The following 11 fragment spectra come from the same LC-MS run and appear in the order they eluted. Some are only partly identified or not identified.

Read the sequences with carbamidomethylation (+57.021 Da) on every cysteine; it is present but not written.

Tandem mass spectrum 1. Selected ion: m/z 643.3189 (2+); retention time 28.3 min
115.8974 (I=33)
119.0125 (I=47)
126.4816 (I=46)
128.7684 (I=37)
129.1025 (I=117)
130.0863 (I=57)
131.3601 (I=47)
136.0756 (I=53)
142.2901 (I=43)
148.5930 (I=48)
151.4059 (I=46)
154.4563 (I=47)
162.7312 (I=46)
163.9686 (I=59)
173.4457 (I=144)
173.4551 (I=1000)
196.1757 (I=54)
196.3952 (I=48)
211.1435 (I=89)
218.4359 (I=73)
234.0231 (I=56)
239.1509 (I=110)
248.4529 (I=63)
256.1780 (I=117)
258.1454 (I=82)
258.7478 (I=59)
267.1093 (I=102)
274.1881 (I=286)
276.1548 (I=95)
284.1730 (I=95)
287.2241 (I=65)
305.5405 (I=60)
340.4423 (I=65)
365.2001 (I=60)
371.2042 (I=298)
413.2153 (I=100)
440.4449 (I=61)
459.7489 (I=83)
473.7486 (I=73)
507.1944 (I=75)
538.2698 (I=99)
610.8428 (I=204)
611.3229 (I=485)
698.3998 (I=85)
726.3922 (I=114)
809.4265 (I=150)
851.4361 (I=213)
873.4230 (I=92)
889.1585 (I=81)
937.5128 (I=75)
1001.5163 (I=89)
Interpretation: VRN(deam)ANAVM(ox)HEK - 95%
PTMs: deamidation on N3 and oxidation on M8; Explained intensity: 38%; Cleavages seen: 5 of 10; From protein: Small ribosomal subunit protein uS8 (rpsH, Q8RIH0); Protein positions: 14-24; Taxon: Fusobacterium nucleatum; Measured neutral mass: 1284.623 Da
Annotated peaks:
611.3229: parent-CH4SO²⁺
371.2042: b_3
851.4361: y_8-CH4SO
809.4265: b_8-CH4SO
256.1780: b_2
129.1025: y_1-H2O
726.3922: b_7
239.1509: b_2-NH3
413.2153: y_3
538.2698: b_5-H2O
276.1548: y_2
873.4230: b_8
698.3998: a_7
258.1454: y_2-H2O
130.0863: y_1-NH3

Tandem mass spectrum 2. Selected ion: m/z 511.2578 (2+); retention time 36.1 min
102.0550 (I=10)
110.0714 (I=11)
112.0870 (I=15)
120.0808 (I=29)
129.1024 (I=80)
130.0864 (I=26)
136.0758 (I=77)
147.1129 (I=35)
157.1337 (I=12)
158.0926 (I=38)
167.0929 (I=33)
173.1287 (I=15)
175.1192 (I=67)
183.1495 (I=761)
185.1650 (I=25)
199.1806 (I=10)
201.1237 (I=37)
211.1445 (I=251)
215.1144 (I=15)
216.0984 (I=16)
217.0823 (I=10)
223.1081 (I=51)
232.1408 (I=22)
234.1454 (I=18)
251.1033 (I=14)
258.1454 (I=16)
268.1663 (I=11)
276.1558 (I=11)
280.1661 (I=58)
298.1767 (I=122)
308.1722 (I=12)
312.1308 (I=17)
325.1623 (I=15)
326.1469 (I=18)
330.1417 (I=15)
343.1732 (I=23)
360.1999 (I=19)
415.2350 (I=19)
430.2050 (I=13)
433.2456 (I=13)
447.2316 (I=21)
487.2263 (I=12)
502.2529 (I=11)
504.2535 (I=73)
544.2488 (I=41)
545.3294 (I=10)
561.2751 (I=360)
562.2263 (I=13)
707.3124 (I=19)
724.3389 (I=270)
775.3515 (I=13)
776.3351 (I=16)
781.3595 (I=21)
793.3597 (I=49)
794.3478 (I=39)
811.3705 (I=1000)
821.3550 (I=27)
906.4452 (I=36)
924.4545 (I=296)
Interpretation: PLSYGGSQGR - 99%
PTMs: none; Explained intensity: 88%; Cleavages seen: 9 of 9; From protein: Glutamate dehydrogenase (gluD, D5RE87); Protein positions: 178-187; Taxon: Fusobacterium nucleatum; Measured neutral mass: 1020.501 Da
Annotated peaks:
811.3705: y_8
183.1495: a_2
561.2751: y_6
924.4545: y_9
724.3389: y_7
211.1445: b_2
298.1767: b_3
136.0758: immonium Y
504.2535: y_5
175.1192: y_1
280.1661: b_3-H2O
223.1081: int. SY-CO
793.3597: y_8-H2O
544.2488: y_6-NH3
794.3478: y_8-NH3
158.0926: y_1-NH3
201.1237: int. LS
906.4452: y_9-H2O
343.1732: y_3-NH3
232.1408: y_2
447.2316: y_4
707.3124: y_7-NH3
360.1999: y_3
216.0984: int. SQ
330.1417: int. GGSQ
112.0870: immonium R-NH3
215.1144: y_2-NH3
173.1287: int. LS-CO
251.1033: int. SY
430.2050: y_4-NH3
487.2263: y_5-NH3
502.2529: parent-H2O²⁺

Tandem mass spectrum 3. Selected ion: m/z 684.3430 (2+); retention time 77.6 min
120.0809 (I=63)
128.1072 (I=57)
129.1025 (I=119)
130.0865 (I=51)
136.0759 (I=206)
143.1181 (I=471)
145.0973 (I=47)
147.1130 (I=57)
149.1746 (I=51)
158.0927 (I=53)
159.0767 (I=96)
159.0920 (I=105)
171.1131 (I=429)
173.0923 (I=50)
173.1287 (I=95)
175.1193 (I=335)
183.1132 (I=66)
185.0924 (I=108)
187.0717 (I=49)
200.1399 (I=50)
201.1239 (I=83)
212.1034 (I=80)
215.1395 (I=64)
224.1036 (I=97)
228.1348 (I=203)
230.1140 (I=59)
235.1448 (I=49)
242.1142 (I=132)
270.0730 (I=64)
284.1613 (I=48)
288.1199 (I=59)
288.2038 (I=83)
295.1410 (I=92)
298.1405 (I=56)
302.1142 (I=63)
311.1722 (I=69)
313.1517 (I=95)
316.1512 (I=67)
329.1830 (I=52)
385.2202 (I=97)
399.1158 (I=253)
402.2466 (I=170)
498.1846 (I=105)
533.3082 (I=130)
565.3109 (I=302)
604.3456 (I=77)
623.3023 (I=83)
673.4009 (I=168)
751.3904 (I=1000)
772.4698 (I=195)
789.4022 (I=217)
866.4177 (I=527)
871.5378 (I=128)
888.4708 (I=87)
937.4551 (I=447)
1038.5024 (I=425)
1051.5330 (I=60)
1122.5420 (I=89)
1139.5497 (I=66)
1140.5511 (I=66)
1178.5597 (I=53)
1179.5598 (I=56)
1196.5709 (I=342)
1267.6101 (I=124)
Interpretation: VAGTTADWYNLR with an M+1 precursor - 99%
PTMs: none; Explained intensity: 67%; Cleavages seen: 11 of 11; From protein: Autotransporter beta-domain protein (HMPREF0397_0488, D5RBA3); Protein positions: 2063-2074; Taxon: Fusobacterium nucleatum; Measured neutral mass: 1366.671 Da (M+1 peak)
Annotated peaks:
751.3904: y_5
866.4177: y_6
143.1181: a_2
937.4551: y_7
171.1131: b_2
1038.5024: y_8
1196.5709: y_10
175.1193: y_1
565.3109: y_4
136.0759: immonium Y
228.1348: b_3
402.2466: y_3
1267.6101: y_11
159.0920: immonium W
385.2202: y_3-NH3
159.0767: int. GT
288.2038: y_2
212.1034: int. AGT-H2O
311.1722: b_4-H2O
1140.5511: y_9 M+1
1139.5497: y_9
302.1142: int. DW
230.1140: int. AGT
288.1199: int. TAD
1179.5598: y_10-H2O M+1
158.0927: y_1-NH3
1178.5597: y_10-H2O
329.1830: b_4
173.0923: int. TA
200.1399: a_3
187.0717: int. AD
145.0973: int. TA-CO

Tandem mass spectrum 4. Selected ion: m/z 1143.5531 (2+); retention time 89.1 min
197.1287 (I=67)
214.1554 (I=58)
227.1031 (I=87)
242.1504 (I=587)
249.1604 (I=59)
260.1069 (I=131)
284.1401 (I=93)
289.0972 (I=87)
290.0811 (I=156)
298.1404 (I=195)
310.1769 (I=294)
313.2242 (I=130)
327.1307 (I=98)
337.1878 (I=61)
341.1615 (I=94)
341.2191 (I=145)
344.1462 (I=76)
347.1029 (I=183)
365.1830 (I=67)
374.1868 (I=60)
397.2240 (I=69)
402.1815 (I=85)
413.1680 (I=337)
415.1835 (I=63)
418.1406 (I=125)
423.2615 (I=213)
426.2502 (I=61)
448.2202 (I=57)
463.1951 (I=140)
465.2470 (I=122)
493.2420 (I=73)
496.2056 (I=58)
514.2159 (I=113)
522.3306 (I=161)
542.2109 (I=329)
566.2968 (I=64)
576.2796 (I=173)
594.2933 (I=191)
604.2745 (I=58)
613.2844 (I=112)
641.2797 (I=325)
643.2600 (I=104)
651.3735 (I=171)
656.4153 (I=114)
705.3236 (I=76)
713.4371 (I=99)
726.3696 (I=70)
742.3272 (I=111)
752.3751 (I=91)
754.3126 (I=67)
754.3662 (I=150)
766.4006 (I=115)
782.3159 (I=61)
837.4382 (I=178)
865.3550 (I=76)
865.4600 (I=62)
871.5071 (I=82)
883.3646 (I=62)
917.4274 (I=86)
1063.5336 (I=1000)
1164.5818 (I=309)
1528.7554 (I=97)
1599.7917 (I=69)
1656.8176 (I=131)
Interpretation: AGIVCEGAN(-nh3)GPITPEADEVLYK - 70%
Measured neutral mass: 2285.092 Da
Annotated peaks:
1063.5336: y_9
242.1504: b_3
413.1680: int. PEAD
542.2109: int. PEADE
641.2797: int. PEADEV
1164.5818: y_10
310.1769: y_2
423.2615: y_3
298.1404: int. PEA
347.1029: int. CEG
837.4382: y_7
651.3735: y_5
522.3306: y_4
341.2191: b_4
1656.8176: y_16
313.2242: a_4
418.1406: int. CEGA
766.4006: y_6
1528.7554: y_14
344.1462: int. DEV
1599.7917: y_15
365.1830: int. N(-nh3)GPI
415.1835: int. ADEV
214.1554: a_3

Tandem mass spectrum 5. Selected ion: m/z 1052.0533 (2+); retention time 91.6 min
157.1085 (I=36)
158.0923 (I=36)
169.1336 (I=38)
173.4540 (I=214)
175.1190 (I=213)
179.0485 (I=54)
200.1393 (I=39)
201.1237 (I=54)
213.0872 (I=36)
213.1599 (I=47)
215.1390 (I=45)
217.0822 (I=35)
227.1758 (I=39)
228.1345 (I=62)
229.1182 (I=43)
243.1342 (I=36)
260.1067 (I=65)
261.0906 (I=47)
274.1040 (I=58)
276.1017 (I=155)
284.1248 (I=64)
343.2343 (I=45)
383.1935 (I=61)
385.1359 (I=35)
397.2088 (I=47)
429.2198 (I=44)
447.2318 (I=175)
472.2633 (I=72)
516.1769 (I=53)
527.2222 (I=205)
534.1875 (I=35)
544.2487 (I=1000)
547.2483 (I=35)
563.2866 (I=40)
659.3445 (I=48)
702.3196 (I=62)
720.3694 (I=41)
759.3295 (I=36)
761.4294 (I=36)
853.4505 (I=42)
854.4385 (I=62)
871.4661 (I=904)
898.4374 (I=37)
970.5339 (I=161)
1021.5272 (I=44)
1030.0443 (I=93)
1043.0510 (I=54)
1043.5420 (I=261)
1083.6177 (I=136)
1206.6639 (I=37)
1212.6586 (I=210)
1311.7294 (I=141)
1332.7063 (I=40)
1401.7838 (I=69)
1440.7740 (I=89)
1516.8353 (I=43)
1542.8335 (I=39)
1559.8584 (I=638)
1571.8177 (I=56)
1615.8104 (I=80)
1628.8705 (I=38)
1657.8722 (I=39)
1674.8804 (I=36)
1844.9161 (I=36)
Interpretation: RGNTN(deam)GTPVNLSNLNIYVR - 90%
PTMs: deamidation on N5; Explained intensity: 45%; Cleavages seen: 7 of 18; From protein: Autotransporter domain-containing protein (HMPREF0397_1414, D5RDX9); Protein positions: 357-375; Taxon: Fusobacterium nucleatum; Measured neutral mass: 2102.092 Da
Annotated peaks:
544.2487: b_5
1559.8584: y_14
1043.5420: parent-NH3²⁺
175.1190: y_1
527.2222: b_5-NH3
1401.7838: y_12
702.3196: b_7
228.1345: int. NL
274.1040: int. TN(deam)G
201.1237: int. LS
1043.0510: parent-H2O²⁺
429.2198: b_4
720.3694: b_14²⁺
563.2866: b_11²⁺
1657.8722: y_15-NH3
1542.8335: y_14-NH3
200.1393: int. NL-CO
898.4374: b_9
158.0923: y_1-NH3
1674.8804: y_15
157.1085: y_1-H2O
217.0822: int. TN(deam)

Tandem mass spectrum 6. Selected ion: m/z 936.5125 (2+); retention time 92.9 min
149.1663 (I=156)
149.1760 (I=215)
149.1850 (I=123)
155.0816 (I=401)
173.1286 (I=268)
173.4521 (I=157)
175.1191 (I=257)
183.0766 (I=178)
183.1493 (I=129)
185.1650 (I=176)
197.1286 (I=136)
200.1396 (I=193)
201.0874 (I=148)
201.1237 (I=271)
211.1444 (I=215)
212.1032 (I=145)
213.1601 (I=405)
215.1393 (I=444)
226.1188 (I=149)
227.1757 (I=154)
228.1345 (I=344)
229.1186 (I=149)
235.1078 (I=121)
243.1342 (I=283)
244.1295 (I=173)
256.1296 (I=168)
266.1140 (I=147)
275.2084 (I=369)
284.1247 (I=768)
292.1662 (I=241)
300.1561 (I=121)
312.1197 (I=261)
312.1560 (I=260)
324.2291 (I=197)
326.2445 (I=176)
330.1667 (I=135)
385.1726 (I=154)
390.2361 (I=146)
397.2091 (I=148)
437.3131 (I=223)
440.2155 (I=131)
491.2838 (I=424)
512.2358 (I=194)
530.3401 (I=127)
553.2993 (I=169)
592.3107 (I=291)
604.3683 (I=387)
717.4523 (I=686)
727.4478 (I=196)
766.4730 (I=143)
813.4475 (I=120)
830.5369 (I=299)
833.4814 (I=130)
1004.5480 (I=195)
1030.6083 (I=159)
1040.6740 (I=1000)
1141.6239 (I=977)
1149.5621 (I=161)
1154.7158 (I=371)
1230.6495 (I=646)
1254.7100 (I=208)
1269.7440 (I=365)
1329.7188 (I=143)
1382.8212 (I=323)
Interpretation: DLTIVANDTGLIDKGIGR with an M+1 precursor - 35%; alternatively AVESRVDKRPMLSDLR - 10%
Measured neutral mass: 1871.010 Da (M+1 peak)
Annotated peaks for the leading candidate:
201.1237: a_2
312.1560: b_3-H2O
175.1191: y_1
229.1186: b_2
1329.7188: y_13
330.1667: b_3
530.3401: y_5
813.4475: y_16-NH3²⁺

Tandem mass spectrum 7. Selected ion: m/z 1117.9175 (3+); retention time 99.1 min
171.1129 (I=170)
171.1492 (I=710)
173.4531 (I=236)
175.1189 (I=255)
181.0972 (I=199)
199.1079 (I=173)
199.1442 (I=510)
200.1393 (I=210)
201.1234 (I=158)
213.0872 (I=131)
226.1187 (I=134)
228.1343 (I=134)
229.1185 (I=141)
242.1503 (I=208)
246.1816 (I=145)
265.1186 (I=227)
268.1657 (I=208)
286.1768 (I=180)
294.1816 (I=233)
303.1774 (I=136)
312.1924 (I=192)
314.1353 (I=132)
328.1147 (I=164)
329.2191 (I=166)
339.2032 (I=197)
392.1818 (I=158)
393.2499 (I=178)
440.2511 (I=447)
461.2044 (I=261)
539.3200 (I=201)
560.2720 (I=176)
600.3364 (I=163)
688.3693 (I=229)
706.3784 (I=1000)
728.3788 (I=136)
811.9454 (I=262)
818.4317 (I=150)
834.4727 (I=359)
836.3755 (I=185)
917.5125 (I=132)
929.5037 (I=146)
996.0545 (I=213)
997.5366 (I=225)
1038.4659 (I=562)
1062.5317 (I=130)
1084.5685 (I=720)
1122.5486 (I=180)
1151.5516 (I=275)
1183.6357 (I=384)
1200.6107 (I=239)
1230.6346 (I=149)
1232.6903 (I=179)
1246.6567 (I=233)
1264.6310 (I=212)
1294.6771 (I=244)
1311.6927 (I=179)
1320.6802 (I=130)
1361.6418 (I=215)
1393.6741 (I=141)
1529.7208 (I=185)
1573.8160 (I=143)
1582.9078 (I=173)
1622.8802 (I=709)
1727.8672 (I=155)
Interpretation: VVSAKDSNKYEVYMLPTLQVSYKPTDFVK with an M+2 precursor - 99%
PTMs: none; Explained intensity: 66%; Cleavages seen: 14 of 28; From protein: Major outer membrane protein (HMPREF0397_1003, D5RCR8); Protein positions: 303-331; Taxon: Fusobacterium nucleatum; Measured neutral mass: 3350.731 Da (M+2 peak)
Annotated peaks:
706.3784: y_6
1084.5685: y_9
171.1492: a_2
1622.8802: y_14
199.1442: b_2
440.2511: int. PTLQ
1183.6357: y_10
834.4727: y_7
811.9454: y_14²⁺
461.2044: int. PTDF
1294.6771: y_11-NH3
294.1816: int. LPT-H2O
688.3693: y_6-H2O
997.5366: y_8
200.1393: int. AK
242.1503: int. LQ
268.1657: b_3-H2O
539.3200: int. PTLQV
181.0972: int. PT-H2O
339.2032: b_4-H2O
312.1924: int. LPT
286.1768: b_3
1311.6927: y_11
393.2499: y_3
560.2720: int. PTDFV
199.1079: int. PT
171.1129: int. PT-CO
600.3364: b_6
392.1818: int. YEV
201.1234: int. EV-CO
1727.8672: b_15
929.5037: b_9
246.1816: y_2
229.1185: int. EV
228.1343: int. QV
314.1353: int. PTD
1320.6802: b_12

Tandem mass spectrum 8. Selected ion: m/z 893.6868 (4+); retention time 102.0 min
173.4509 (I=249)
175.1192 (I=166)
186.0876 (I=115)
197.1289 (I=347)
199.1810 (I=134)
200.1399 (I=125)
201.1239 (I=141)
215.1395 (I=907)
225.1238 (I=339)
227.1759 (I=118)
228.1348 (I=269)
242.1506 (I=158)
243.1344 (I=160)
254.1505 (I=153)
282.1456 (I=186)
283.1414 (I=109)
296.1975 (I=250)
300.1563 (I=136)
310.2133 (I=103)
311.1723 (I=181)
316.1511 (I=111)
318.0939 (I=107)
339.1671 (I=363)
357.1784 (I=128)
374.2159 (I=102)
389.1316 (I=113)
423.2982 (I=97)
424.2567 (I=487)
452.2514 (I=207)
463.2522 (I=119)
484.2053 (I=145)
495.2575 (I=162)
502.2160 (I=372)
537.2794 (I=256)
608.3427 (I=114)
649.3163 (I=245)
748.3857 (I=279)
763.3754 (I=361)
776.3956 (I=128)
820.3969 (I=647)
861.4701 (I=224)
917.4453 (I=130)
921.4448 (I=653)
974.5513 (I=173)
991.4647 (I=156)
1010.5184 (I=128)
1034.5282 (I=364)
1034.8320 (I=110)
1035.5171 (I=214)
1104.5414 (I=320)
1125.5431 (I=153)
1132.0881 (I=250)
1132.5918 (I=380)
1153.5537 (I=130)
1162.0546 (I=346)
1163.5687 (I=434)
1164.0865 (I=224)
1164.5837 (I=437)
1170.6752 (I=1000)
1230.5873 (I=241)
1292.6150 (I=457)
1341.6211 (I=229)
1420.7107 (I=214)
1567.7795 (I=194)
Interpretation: ELGGILQQCIHN(deam)GFGLHEFKEELTGPEYAQR - 98%
PTMs: deamidation on N12; Explained intensity: 50%; Cleavages seen: 19 of 30; From protein: Pyridine nucleotide-disulfide oxidoreductase (HMPREF0397_0780, D5RC45); Protein positions: 39-69; Taxon: Fusobacterium nucleatum; Measured neutral mass: 3570.718 Da
Annotated peaks:
215.1395: a_2
921.4448: y_8
820.3969: y_7
1292.6150: y_11
1163.5687: y_10
1034.5282: y_9
339.1671: b_4-H2O
763.3754: y_6
1162.0546: y_20²⁺
225.1238: b_2-H2O
1104.5414: y_19²⁺
228.1348: int. LGG
537.2794: y_4
1230.5873: y_21²⁺
1420.7107: y_12
452.2514: b_5-H2O
1567.7795: y_13
282.1456: b_3-H2O
175.1192: y_1
243.1344: b_2
242.1506: int. LQ
300.1563: b_3
199.1810: int. IL-CO
917.4453: y_15²⁺
357.1784: b_4
227.1759: int. IL
1034.8320: y_26³⁺
374.2159: y_3

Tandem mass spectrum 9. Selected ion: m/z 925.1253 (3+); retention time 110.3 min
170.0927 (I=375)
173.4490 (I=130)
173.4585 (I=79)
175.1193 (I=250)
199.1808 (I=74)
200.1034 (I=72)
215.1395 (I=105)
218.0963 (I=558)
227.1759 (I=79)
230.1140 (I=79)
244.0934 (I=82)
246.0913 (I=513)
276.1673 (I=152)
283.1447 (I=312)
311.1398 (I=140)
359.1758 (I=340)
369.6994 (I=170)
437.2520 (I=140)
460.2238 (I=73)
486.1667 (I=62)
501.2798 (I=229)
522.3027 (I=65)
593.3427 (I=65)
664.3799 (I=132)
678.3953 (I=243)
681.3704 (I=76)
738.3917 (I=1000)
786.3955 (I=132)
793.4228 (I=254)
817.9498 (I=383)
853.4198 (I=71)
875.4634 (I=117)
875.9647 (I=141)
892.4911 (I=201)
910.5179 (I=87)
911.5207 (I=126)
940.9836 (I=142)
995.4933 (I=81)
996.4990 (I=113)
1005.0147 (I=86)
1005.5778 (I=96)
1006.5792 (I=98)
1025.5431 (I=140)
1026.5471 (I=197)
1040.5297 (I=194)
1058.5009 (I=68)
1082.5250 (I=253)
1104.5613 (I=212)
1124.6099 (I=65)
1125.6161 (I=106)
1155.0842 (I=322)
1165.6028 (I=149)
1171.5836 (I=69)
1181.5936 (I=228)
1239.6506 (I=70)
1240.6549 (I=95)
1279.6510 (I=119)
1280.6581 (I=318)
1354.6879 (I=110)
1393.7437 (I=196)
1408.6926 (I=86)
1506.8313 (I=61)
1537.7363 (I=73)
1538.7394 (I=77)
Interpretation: ILTGKM(ox)HKFYEENCLVDQIYVR with an M+1 precursor - 90%
PTMs: oxidation on M6; Explained intensity: 22%; Cleavages seen: 11 of 21; From protein: Elongation factor Ts (tsf, Q8R600); Protein positions: 231-252; Taxon: Fusobacterium nucleatum; Measured neutral mass: 2772.354 Da (M+1 peak)
Annotated peaks:
1280.6581: y_10 M+1
793.4228: y_6
175.1193: y_1
678.3953: y_5
892.4911: y_7
1165.6028: y_9
437.2520: y_3
1279.6510: y_10
875.4634: y_7-NH3
1006.5792: y_8 M+1
1005.5778: y_8
1408.6926: y_11
227.1759: b_2
1538.7394: y_12 M+1
199.1808: a_2
1537.7363: y_12

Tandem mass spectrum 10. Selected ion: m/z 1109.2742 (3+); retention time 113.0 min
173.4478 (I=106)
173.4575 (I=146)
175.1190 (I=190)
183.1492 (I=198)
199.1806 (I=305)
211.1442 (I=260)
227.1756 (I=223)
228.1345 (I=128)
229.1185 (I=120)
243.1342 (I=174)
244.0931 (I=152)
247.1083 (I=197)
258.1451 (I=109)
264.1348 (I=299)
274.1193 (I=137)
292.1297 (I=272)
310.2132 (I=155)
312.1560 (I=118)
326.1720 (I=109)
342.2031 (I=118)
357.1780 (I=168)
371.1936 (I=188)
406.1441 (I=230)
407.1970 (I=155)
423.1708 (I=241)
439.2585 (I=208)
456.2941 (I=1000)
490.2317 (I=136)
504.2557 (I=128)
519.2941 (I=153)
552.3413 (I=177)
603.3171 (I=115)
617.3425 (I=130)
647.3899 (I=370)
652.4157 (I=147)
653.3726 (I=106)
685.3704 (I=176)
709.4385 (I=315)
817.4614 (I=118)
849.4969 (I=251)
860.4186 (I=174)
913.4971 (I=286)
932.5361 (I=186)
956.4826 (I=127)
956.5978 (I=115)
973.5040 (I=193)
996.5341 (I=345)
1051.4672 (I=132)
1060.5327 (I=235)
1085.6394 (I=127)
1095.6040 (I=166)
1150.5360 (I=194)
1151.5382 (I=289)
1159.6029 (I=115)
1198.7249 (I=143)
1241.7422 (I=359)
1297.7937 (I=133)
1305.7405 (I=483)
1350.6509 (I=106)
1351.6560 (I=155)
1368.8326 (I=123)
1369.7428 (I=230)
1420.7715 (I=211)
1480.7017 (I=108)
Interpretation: KYNLKPLVEIVATGTGGVDPLIMGM(ox)GPVPAIR with an M+3 precursor - 85%; alternatively KYNLKPLVEIVATGTGGVDPLIM(ox)GMGPVPAIR with an M+3 precursor - 5%
PTMs: oxidation on M25; Explained intensity: 33%; Cleavages seen: 12 of 31; Measured neutral mass: 3324.801 Da (M+3 peak)
Annotated peaks for the leading candidate:
456.2941: y_4
647.3899: b_5
709.4385: y_7
913.4971: y_9
849.4969: y_9-CH4SO
439.2585: int. PLVE
175.1190: y_1
552.3413: int. PLVEI
310.2132: int. PLV
519.2941: b_4
652.4157: y_6
1198.7249: b_10
1297.7937: b_11
1085.6394: b_9
1368.8326: b_12
312.1560: int. VDP
342.2031: int. LVE
956.5978: b_8
326.1720: int. DPL

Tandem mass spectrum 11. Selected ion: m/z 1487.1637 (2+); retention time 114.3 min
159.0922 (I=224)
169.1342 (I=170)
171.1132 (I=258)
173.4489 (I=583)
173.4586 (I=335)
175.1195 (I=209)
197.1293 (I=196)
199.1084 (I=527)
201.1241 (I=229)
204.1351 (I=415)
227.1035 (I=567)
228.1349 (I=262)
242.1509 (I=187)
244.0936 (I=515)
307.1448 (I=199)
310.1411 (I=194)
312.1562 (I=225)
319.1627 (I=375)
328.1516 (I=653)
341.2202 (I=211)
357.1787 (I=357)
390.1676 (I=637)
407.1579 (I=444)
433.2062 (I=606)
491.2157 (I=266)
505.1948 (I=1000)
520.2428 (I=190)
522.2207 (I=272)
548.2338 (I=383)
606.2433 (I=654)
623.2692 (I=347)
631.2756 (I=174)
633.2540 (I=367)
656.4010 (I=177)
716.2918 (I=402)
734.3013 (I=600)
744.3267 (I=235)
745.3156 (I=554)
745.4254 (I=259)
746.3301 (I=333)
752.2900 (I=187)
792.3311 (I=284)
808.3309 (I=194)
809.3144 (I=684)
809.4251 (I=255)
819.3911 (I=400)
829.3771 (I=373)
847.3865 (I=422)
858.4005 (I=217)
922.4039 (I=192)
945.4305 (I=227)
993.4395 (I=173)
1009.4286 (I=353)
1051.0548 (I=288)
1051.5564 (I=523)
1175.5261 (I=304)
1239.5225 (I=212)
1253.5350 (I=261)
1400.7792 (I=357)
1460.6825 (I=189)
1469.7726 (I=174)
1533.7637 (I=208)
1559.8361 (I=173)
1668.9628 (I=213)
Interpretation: TPEYDQLFSGDPVWVTESIGGM(ox)N(deam)NDGK - 80%; alternatively TPEYDQLFSGDPVWVTESIGGM(ox)NN(deam)DGK - 15%
From protein: Formate acetyltransferase (pflB, D5RDZ7); Protein positions: 308-334; Taxon: Fusobacterium nucleatum; Measured neutral mass: 2972.313 Da
Annotated peaks for the leading candidate:
505.1948: int. PEYD
809.3144: y_8
606.2433: b_5
328.1516: b_3
390.1676: int. PEY
433.2062: y_4
734.3013: b_6
745.3156: y_8-CH4SO
199.1084: b_2
407.1579: int. YDQ
847.3865: b_7
204.1351: y_2
716.2918: b_6-H2O
819.3911: a_7
548.2338: y_5
319.1627: y_3
829.3771: b_7-H2O
633.2540: int. PEYDQ
357.1787: int. DQL
1009.4286: y_10
1175.5261: y_12-CH4SO
491.2157: b_4
228.1349: int. IGG
1253.5350: b_11
171.1132: a_2
945.4305: y_10-CH4SO
312.1562: int. DPV
159.0922: immonium W
858.4005: y_9-CH4SO
1239.5225: y_12
310.1411: b_3-H2O
922.4039: y_9
520.2428: int. YDQL
752.2900: y_7

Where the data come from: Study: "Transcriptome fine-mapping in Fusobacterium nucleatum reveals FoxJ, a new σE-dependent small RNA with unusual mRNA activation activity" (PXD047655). This sample is of Fusobacterium nucleatum subsp. nucleatum ATCC 23726 origin. The sample: strain: ATCC 23726; material: cells; genome: NZ_CP028109.1. For digestion, trypsin was used. Instrument and fragmentation method: Orbitrap Fusion, HCD.